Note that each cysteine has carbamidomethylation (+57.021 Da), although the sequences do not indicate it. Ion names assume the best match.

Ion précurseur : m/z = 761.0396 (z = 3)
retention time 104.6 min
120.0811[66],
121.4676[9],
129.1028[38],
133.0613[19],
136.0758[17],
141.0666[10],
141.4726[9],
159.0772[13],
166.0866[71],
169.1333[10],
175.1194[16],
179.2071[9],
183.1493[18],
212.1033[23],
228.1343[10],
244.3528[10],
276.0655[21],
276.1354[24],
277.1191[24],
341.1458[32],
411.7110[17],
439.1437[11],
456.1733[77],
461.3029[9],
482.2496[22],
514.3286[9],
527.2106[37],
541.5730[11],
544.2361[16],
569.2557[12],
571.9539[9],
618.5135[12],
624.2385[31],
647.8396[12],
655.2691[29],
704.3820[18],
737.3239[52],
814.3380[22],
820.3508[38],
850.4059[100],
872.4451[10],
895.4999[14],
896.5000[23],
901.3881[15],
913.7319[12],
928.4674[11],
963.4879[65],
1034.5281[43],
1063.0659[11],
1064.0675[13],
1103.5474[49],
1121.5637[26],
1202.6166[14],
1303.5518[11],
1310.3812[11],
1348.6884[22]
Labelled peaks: 120.0811 (imm(F)), 141.0666 (int AS-H2O), 159.0772 (int AS), 166.0866 (y1), 212.1033 (int PN), 228.1343 (int VQ), 276.1354 (y2-H2O), 277.1191 (y2-NH3), 341.1458 (int PNE), 456.1733 (int PNED), 482.2496 (b8^2), 527.2106 (int PNEDA), 624.2385 (b5), 655.2691 (int PNEDAQ), 737.3239 (b6), 820.3508 (y7), 850.4059 (b7), 963.4879 (b8), 1034.5281 (b9), 1103.5474 (b10-H2O), 1121.5637 (b10), 1202.6166 (b11-H2O), 1348.6884 (b12)
Ranked matches: {"DEQNHLLIASVQLPNEDAQF": "90%"}
Modifications: none
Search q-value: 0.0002
Protein match: Probable histone-binding protein Caf1 (LOC113509042, A0A7E5X604)
Species: Trichoplusia ni
Measured neutral mass: 2280.097 Da
Stretches of unproven order: D1-H5, V11-Q12, P14-Q19

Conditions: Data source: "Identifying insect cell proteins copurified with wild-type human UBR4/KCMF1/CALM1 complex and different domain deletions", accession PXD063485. Biological source: Trichoplusia ni. Sample details: strain: High Five cells; material: purified recombinant human UBR4/KCMF1/CALM1 complex with copurified insect proteins; extract: HisTrap affinity and size-exclusion purification. Proteolysis was carried out with Asp-N. Setup: Orbitrap Exploris 480, HCD.